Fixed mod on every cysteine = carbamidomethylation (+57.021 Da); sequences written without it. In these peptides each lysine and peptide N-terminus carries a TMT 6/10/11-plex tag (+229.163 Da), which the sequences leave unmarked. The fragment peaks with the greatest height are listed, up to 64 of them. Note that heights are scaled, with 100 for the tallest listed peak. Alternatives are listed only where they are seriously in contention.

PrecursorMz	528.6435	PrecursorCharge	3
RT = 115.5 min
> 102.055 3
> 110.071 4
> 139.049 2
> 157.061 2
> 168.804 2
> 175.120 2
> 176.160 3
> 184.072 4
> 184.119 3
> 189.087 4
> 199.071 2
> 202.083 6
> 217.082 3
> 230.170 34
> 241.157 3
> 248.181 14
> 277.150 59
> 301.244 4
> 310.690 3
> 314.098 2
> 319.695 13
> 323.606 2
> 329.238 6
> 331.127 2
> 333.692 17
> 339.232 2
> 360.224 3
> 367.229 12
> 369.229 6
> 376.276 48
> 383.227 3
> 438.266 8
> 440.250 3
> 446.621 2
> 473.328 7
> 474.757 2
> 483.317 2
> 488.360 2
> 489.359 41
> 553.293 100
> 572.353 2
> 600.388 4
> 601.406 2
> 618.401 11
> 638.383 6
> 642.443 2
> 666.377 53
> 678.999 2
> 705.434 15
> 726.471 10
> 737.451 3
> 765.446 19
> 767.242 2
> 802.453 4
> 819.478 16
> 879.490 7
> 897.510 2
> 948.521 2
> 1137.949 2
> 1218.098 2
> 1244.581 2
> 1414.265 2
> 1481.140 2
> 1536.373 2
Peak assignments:
- y1, 376.276
- y2, 489.359
- y3, 618.401
- y4, 705.434
- y5, 819.478
- b1, 367.229
- b1^2, 184.119
- b2, 438.266
- b3, 553.293
- b3^2, 277.150
- b4, 666.377
- b4^2, 333.692
- b5, 765.446
- b5^2, 383.227
- b6, 879.490
- b6^2, 440.250
- y3-H2O, 600.388
- y5-NH3, 802.453
- b7-H2O^2, 474.757
- a1, 339.232
- a4, 638.383
- a5, 737.451
- internal NS-H2O, 184.072
- internal SE-CO, 189.087
- internal SE-H2O, 199.071
- internal NS, 202.083
- internal SE, 217.082
- internal NSE, 331.127
- immonium E, 102.055
- immonium H, 110.071
- whole tag, 230.170
Match: HADLVNSELK [99%]
Molecular formula: C64[13C]8H120N16[15N]2O21 | Backbone bonds with an ion: 9 of 9 | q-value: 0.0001 | Protein match: Nebulin (Neb, A0A571BF58) | Position in protein: 5209-5218 | Species: Mus musculus | Observed mass: 1582.909 Da

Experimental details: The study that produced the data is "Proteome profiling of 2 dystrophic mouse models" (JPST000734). Sample: Mus musculus. Conditions of this sample: strain: C57BL/6 background; material: tibialis anterior muscle; health: mixed: healthy and Duchenne muscular dystrophy models; time: 80 weeks of age; multiplexed genotypes: wild type, mdx, mdx52 (3 mice each). Digestion: trypsin. Setup: Q Exactive, HCD.